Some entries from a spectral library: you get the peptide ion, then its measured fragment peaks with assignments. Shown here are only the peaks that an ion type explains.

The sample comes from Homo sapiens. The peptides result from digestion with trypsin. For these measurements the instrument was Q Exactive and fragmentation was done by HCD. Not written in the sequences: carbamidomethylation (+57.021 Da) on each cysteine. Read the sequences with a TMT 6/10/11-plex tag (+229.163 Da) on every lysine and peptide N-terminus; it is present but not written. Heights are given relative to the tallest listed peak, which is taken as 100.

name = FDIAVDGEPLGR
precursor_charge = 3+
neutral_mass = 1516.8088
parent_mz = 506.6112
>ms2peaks
- 158.092 | 4% y1-NH3
- 173.056 | 3% internal-DG
- 175.119 | 10% y1
- 183.149 | 13% internal-PL-CO
- 187.071 | 2% internal-GE
- 211.144 | 7% internal-PL
- 215.103 | 6% internal-VD
- 215.114 | 4% y2-NH3
- 221.642 | 7% y4^2
- 227.102 | 2% internal-EP
- 230.170 | 14% whole tag
- 232.140 | 7% y2
- 268.165 | 3% internal-PLG
- 284.124 | 2% internal-GEP
- 328.198 | 4% y3-NH3
- 345.224 | 7% y3
- 349.243 | 3% a1
- 377.238 | 7% b1
- 424.267 | 3% y4-H2O
- 425.251 | 11% y4-NH3
- 442.277 | 59% y4
- 492.265 | 100% b2
- 571.320 | 3% y5
- 577.355 | 8% a3
- 605.350 | 57% b3
- 610.331 | 2% y6-H2O
- 628.341 | 32% y6
- 648.392 | 8% a4
- 676.387 | 52% b4
- 725.357 | 1% y7-H2O
- 743.368 | 25% y7
- 759.412 | 2% prec^2
- 775.457 | 2% b5
- 842.437 | 3% y8
- 890.486 | 3% b6
- 947.499 | 2% b7
END
Probability: 99%